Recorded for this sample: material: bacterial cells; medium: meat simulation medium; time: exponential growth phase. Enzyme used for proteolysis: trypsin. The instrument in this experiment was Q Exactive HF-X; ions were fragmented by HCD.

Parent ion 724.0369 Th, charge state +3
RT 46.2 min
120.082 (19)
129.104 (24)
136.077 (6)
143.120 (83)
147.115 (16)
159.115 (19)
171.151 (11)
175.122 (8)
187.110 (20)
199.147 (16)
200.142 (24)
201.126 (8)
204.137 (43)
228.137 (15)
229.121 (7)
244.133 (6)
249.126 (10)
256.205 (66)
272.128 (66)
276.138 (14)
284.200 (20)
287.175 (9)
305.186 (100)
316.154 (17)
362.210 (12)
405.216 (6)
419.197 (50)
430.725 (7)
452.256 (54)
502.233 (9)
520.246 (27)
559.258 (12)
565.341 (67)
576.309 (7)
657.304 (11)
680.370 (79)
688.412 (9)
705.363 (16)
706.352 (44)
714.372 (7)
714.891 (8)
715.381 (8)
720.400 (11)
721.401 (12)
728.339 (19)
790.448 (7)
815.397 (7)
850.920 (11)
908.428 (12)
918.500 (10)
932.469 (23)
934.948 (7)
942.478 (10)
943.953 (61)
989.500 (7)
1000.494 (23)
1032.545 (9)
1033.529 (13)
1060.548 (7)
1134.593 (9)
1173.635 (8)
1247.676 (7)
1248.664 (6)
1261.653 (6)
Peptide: [Carbamidomethyl]-ILADASDKDLETIAHDTER
Certainty: 70%
Measured neutral mass: 2169.089 Da
Peaks accounted for:
| m/z | ion |
|---|---|
| 143.120 | a1 |
| 175.122 | y1 |
| 256.205 | a2 |
| 284.200 | b2 |
| 405.216 | y3 |
| 452.256 | b4-H2O |
| 502.233 | y4-H2O |
| 520.246 | y4 |
| 657.304 | y5 |
| 705.363 | y12-H2O²⁺ |
| 714.372 | y12²⁺ |
| 728.339 | y6 |
| 815.397 | y14²⁺ |
| 850.920 | y15²⁺ |
| 908.428 | y16²⁺ |
| 934.948 | y17-H2O²⁺ |
| 942.478 | y8 |
| 943.953 | y17²⁺ |
| 989.500 | b18-H2O²⁺ |
| 1000.494 | y18²⁺ |